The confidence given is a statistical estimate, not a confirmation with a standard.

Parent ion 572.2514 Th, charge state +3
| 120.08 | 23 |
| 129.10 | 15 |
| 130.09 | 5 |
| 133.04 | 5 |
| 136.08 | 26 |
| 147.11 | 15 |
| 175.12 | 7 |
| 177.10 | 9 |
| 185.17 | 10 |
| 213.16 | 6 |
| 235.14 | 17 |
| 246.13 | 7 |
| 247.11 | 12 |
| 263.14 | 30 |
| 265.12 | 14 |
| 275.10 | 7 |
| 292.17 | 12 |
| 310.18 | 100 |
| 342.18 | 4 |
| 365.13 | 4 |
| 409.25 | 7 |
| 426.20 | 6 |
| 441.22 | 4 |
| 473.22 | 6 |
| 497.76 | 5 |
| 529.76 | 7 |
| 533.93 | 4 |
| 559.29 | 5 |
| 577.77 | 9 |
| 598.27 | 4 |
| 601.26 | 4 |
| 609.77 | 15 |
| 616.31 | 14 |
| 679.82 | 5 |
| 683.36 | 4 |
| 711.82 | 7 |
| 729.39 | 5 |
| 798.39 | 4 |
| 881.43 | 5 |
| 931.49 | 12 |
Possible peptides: {"EYGFC[Carbamidomethyl]IM[Oxidation]DNHKER": "confident, 99%"}
Mods: carbamidomethylation on C5 and oxidation on M7
Calculated mass: 1713.7239 Da
Error: +4.9 ppm
Share of listed intensity explained: 36%
Backbone bonds with an ion: 7 of 12
Source protein: DNA topoisomerase 1 (TOP1, P11387)
Observed mass: 1713.732 Da
Residues the ladder does not order: E1-Y2, G3-F4, N9-E12
Ion assignments: 136.08 [Y immonium]; 120.08 [F immonium]; 609.77 [y_9++]; 265.12 [a_2]; 577.77 [y_9-CH4SO++]; 175.12 [y_1]; 275.10 [b_2-H2O]; 529.76 [y_8++]; 711.82 [y_11++]; 473.22 [y_7++]; 133.04 [C(cam) immonium]; 679.82 [y_11-CH4SO++]; 497.76 [y_8-CH4SO++]; 881.43 [y_7-CH4SO]; 441.22 [y_7-CH4SO++]; 365.13 [int GFC[Carbamidomethyl]]; 601.26 [y_9-NH3++]; 798.39 [y_6]; 683.36 [y_5]; 342.18 [y_5++]

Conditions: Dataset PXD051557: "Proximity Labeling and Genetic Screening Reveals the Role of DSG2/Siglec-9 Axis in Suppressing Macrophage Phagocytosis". The sample was obtained from Homo sapiens. Sample details: strain: A375 melanoma cell line; material: cells; extract: streptavidin enrichment of biotinylated proteins. The proteins underwent trypsin digestion. Which instrument and fragmentation? Q Exactive and HCD.